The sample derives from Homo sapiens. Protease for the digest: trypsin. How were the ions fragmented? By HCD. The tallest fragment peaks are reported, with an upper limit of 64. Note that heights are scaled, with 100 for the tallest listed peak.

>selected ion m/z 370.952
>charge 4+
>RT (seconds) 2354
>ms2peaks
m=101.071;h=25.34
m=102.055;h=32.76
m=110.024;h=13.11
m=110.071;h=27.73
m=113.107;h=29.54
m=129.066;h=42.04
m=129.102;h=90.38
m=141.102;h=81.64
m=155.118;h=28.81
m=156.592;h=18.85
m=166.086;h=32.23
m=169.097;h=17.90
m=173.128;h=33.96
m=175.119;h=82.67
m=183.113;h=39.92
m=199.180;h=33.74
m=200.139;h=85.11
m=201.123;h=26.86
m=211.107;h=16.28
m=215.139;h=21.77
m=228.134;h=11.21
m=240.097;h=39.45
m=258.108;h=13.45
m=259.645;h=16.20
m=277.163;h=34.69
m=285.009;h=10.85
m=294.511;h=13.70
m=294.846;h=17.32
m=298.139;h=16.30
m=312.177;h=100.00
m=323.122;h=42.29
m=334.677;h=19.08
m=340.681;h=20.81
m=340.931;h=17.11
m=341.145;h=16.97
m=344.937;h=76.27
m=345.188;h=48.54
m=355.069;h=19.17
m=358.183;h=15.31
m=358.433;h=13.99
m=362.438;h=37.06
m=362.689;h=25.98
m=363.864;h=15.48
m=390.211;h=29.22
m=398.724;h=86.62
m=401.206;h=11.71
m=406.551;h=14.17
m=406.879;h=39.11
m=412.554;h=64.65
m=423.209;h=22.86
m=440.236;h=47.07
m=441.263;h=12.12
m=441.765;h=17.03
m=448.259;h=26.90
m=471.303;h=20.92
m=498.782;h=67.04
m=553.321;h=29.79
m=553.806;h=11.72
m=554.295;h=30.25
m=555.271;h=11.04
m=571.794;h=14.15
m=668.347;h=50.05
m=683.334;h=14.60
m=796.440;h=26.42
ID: NLEQTVKDLQHR
Chance of being right: 99%
Mods: none
Molecular formula: C62H105N21O21
Matched intensity: 43%
Bond coverage: 9 of 11
Neutral mass: 1479.779 Da
Stretches of unproven order: N1-L2, E3-Q4
Peaks accounted for:
101.071,imm(Q)
102.055,imm(E)
110.071,imm(H)
156.592,y2++
175.119,y1+
200.139,a2+
211.107,b2-NH3+
228.134,b2+
277.163,y4++
312.177,y2+
334.677,y5++
390.211,y6-NH3++
398.724,y6++
423.209,y3-NH3+
440.236,y3+
448.259,y7++
498.782,y8++
553.321,y4+
553.806,y9-H2O++
554.295,y9-NH3++
668.347,y5+
796.440,y6+